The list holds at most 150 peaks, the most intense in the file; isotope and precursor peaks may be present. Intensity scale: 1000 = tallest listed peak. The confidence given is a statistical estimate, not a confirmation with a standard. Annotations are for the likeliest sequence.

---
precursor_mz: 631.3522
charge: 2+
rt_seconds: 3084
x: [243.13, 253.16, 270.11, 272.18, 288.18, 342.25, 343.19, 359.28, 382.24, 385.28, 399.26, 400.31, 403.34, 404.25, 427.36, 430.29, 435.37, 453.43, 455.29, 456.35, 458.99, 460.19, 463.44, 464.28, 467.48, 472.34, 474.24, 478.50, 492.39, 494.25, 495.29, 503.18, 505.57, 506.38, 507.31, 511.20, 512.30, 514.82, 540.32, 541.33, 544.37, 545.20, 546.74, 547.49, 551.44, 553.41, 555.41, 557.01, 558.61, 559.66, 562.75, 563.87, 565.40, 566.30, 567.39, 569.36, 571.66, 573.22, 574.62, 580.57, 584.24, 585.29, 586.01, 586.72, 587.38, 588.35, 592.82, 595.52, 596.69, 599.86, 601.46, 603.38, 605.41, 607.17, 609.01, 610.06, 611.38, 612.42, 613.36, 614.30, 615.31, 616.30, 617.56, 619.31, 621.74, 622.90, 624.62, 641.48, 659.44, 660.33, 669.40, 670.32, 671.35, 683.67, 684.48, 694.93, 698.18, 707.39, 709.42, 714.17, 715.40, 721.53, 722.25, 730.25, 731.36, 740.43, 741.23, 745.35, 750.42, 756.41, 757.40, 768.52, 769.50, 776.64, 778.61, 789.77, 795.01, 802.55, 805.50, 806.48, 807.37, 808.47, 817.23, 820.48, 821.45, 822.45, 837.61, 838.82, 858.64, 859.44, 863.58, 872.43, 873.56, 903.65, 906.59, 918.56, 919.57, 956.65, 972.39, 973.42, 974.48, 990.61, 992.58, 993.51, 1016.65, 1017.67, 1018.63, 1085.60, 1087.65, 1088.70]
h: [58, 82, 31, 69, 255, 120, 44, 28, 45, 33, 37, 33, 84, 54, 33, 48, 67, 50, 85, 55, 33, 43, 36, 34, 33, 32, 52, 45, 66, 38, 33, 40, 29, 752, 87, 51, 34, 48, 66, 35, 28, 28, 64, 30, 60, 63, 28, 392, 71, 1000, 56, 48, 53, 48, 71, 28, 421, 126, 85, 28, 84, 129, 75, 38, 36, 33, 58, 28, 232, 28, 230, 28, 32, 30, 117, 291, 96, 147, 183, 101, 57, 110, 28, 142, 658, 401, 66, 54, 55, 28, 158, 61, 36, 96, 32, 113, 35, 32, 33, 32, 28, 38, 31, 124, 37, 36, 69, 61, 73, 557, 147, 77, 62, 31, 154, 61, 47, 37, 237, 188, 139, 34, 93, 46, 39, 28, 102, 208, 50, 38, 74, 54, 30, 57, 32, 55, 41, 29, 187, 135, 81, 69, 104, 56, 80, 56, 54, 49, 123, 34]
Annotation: 359.28 = y3 | 506.38 = y4 | 750.42 = y6 | 863.58 = y7 | 992.58 = y8 | 399.26 = b3 | 641.48 = b5 | 756.41 = b6 | 903.65 = b7 | 1016.65 = b8 | 1087.65 = b9 | 342.25 = y3-NH3 | 253.16 = b2-NH3 | 382.24 = b3-NH3 | 507.31 = y4 13C | 757.40 = b6 13C | 993.51 = y8 13C | 1017.67 = b8 13C | 1088.70 = b9 13C
Potential peptides:
#1 IREIEDFLAR [99%]
Matched intensity: 18% | From protein: Transcription elongation factor GreA (greA, A0A1E7YU08) | Protein positions: 63-72 | Taxon: Acidithiobacillus caldus | Precursor neutral mass: 1260.690 Da

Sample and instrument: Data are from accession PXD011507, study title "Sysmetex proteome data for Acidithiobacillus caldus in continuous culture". Organism: Acidithiobacillus caldus. Sample conditions: strain: DSM 8584; genome: GCF_000175575.2; setting: axenic continuous culture, 38 °C; medium: Mackintosh basal salt medium with 5 mM potassium tetrathionate, pH 2.0. The proteins underwent trypsin digestion. Setup: LTQ Orbitrap Elite, CID. Fragment masses are of low resolution, good to about 0.5 m/z.